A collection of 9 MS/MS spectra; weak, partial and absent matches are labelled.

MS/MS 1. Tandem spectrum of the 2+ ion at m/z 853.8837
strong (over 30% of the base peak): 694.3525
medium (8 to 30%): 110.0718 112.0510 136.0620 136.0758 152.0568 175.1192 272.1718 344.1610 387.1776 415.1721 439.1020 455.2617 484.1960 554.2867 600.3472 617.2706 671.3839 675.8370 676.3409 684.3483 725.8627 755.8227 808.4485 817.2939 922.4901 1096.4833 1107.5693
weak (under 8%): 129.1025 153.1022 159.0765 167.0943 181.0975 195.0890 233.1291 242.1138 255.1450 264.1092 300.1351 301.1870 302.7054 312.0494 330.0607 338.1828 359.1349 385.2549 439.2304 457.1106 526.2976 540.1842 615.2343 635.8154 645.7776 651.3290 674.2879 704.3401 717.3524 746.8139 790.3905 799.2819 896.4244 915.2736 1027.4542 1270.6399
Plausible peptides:
1. SAT(+79.97)PYGQNHAGSAIPR, 0.98
Error: -2.6 ppm
Fragment ions:
175.1192  y1
272.1718  y2
385.2549  y3
600.3472  y6
671.3839  y7
808.4485  y8
922.4901  y9
1107.5693  y11
554.2867  y11^2+
1270.6399  y12
635.8154  y12^2+
684.3483  y13^2+
159.0765  b2
255.1450  y2-NH3
526.2976  y5-NH3
675.8370  y13-NH3^2+
725.8627  y14-H3PO4^2+
242.1138  b3-H3PO4
300.1351  int. GQN
110.0718  imm H
136.0758  imm Y
676.3409  y13-NH3^2+ isotope

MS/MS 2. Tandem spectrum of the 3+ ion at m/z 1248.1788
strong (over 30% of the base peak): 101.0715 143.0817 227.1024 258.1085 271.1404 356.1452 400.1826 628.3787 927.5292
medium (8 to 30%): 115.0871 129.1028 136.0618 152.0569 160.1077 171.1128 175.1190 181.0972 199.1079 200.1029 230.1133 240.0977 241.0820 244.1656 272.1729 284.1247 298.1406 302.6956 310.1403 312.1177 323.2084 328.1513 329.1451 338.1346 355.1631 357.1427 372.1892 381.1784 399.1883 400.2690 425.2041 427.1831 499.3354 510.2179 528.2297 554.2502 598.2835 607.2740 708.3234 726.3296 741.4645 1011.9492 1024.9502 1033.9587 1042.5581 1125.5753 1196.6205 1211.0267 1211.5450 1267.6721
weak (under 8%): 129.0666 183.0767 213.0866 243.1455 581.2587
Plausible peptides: none found

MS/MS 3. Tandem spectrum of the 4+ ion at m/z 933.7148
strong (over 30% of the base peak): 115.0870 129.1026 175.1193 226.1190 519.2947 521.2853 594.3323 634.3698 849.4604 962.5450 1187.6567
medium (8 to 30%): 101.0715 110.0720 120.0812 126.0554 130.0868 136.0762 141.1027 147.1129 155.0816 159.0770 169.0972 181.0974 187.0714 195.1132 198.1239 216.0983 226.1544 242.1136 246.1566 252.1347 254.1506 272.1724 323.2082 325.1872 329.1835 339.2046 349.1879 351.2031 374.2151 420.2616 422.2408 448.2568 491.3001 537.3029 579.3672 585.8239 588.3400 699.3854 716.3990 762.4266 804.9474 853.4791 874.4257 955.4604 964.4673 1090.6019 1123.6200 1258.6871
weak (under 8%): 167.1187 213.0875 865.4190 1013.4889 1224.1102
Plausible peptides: no peptide assigned

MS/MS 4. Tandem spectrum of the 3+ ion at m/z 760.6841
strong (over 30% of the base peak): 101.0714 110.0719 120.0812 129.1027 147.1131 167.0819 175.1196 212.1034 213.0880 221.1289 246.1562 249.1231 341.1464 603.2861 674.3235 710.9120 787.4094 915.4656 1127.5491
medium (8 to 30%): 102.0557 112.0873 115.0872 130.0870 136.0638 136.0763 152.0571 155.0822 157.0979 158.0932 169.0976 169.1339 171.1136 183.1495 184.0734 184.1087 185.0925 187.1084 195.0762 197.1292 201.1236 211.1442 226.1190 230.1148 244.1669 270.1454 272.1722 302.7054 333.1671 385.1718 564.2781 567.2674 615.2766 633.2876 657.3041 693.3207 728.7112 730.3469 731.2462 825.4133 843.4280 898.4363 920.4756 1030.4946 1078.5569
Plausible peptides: not identified

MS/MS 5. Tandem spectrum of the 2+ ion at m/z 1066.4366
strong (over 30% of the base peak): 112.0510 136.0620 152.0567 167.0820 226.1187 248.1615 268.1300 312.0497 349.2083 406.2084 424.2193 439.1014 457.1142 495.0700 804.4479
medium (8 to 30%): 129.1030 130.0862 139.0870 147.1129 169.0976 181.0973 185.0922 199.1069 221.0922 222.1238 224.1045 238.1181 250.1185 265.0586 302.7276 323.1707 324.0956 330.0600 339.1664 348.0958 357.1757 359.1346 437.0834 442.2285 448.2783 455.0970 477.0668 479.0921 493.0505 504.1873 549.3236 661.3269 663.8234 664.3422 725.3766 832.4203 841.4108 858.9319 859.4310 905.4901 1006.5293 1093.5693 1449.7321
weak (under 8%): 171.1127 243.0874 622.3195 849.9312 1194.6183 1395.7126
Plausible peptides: unknown

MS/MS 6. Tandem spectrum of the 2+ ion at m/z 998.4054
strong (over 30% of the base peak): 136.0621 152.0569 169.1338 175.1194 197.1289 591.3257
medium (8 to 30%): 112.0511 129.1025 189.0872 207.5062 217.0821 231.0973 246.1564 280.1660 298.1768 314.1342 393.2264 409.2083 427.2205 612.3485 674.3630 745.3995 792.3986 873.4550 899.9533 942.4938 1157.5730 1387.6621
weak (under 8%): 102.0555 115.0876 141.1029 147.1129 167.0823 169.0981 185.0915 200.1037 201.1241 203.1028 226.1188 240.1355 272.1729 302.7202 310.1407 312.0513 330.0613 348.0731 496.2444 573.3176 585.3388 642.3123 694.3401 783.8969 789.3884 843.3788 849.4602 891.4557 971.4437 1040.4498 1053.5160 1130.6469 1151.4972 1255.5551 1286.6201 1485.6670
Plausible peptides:
1. SEPVTESQS(+79.97)GAAT(+79.97)PTFAR, 0.70
2. SEPVTES(+79.97)QSGAAT(+79.97)PTFAR, 0.25
Same sequence; the site is what is uncertain.
Fragment ions (first sequence):
175.1194  y1
246.1564  y2
393.2264  y3
591.3257  y5
843.3788  y7
971.4437  y9
217.0821  b2
314.1342  b3
573.3176  y5-H2O
674.3630  y6-H3PO4
745.3995  y7-H3PO4
873.4550  y9-H3PO4
1040.4498  y10-H3PO4
1255.5551  y12-H3PO4
496.2444  b5-H2O
189.0872  a2
200.1037  int. GAA
280.1660  int. PVT-H2O
298.1768  int. PVT
427.2205  int. EPVT
642.3123  int. PVTESQ
102.0555  imm E

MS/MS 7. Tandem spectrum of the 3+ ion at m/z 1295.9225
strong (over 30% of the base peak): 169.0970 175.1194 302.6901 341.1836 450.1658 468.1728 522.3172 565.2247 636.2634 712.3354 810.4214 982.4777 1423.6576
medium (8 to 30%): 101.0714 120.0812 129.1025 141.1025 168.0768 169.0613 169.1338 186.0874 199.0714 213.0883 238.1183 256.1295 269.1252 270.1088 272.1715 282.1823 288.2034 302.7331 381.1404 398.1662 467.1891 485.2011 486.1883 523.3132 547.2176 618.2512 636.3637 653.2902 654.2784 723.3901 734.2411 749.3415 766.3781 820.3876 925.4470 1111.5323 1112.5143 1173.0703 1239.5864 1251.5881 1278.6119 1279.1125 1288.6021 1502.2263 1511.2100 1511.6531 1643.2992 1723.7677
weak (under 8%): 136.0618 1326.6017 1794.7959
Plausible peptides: unassigned

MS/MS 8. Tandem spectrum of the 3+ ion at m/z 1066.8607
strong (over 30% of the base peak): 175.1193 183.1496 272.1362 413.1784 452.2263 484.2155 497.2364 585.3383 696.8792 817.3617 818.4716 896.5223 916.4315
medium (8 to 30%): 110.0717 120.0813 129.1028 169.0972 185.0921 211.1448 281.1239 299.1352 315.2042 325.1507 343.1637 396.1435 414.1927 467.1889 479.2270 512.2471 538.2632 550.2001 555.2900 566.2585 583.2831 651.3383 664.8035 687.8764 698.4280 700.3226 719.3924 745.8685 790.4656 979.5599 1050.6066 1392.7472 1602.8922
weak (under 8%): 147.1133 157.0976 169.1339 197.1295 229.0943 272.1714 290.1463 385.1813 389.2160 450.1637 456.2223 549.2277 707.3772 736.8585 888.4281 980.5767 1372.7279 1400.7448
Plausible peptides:
1. RDPT(+79.97)PAVVPSNNAVPIPSGTAT(+79.97)PTLPVVDR, 0.95
Error: +2.5 ppm
Fragment ions:
175.1193  y1
290.1463  y2
389.2160  y3
585.3383  y5
698.4280  y6
896.5223  y8
745.8685  y14^2+
272.1362  b2
550.2001  b4
817.3617  b7
916.4315  b8
664.8035  b12^2+
700.3226  b13^2+
979.5599  y9-H3PO4
1392.7472  y14-H3PO4
696.8792  y14-H3PO4^2+
736.8585  y14-H2O^2+
1602.8922  y16-H3PO4
452.2263  b4-H3PO4
651.3383  b13-H3PO4^2+
888.4281  a8
157.0976  int. PS-CO
169.0972  int. PA
169.1339  int. VP-CO
183.1496  int. PI-CO
185.0921  int. PS
197.1295  int. VP
211.1448  int. PI
229.0943  int. NN
281.1239  int. PSN-H2O
299.1352  int. PSN
343.1637  int. PSGT
413.1784  int. PSNN
414.1927  int. PSGTA
484.2155  int. PSNNA
583.2831  int. PSNNAV
980.5767  y9-H3PO4 isotope

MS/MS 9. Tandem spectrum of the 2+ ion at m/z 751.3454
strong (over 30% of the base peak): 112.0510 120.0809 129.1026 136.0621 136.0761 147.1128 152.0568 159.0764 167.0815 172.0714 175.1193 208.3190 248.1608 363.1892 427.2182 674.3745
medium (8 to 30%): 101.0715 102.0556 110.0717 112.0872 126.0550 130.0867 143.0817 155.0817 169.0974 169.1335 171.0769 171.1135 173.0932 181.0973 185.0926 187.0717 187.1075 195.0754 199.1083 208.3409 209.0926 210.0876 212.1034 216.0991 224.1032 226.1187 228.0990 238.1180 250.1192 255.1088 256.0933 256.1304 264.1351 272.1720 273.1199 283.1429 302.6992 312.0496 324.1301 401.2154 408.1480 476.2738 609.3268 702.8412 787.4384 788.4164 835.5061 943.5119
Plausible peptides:
1. NGTSTS(+79.97)SLPTIDTK, 0.55
2. NGTSTSS(+79.97)LPTIDTK, 0.20
3. NGTS(+79.97)TSSLPTIDTK, 0.10
4. NGTST(+79.97)SSLPTIDTK, 0.10
Same sequence; the site is what is uncertain.
Fragment ions (first sequence):
147.1128  y1
248.1608  y2
363.1892  y3
476.2738  y4
674.3745  y6
172.0714  b2
273.1199  b3
129.1026  y1-H2O
130.0867  y1-NH3
943.5119  y9-H3PO4
255.1088  b3-H2O
256.0933  b3-NH3
427.2182  int. PTID

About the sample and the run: Species of origin: Neurospora crassa. MS instrument: Q Exactive.